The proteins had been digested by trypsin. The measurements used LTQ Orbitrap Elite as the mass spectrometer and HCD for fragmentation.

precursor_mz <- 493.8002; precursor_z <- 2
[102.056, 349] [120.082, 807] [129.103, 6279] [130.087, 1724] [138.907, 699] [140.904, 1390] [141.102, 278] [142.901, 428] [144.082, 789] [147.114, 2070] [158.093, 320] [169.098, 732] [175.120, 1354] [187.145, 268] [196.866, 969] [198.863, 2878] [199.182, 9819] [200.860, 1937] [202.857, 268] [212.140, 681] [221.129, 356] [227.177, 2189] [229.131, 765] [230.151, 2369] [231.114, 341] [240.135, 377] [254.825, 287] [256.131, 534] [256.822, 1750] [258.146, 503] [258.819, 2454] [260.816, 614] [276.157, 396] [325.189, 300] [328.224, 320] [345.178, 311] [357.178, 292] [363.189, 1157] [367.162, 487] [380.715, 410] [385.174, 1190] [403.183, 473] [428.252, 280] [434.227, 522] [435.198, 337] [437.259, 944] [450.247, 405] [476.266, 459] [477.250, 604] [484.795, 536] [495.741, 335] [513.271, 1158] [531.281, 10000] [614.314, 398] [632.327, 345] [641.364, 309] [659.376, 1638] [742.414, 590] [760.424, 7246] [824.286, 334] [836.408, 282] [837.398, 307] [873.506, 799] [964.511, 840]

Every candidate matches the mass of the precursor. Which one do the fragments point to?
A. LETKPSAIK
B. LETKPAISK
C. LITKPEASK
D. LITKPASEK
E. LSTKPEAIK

The answer is LITKPASEK, option D. The counts of b and y ions that match are 3 for A, 3 for B, 10 for C, 12 for D and 3 for E.

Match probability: 99%
Labelled peaks: 102.056 (imm(E)) | 129.103 (y1-H2O) | 130.087 (y1-NH3) | 141.102 (int(PA-CO)) | 147.114 (y1) | 169.098 (int(PA)) | 199.182 (a2) | 212.140 (int(TK-H2O)) | 227.177 (b2) | 230.151 (int(TK)) | 256.131 (int(PAS)) | 258.146 (y2-H2O) | 276.157 (y2) | 328.224 (b3) | 345.178 (y3-H2O) | 363.189 (y3) | 380.715 (y7²⁺) | 385.174 (int(PASE)) | 428.252 (y8-H2O²⁺) | 434.227 (y4) | 437.259 (y8²⁺) | 484.795 (p-H2O²⁺) | 513.271 (y5-H2O) | 531.281 (y5) | 641.364 (y6-H2O) | 659.376 (y6) | 742.414 (y7-H2O) | 760.424 (y7) | 873.506 (y8)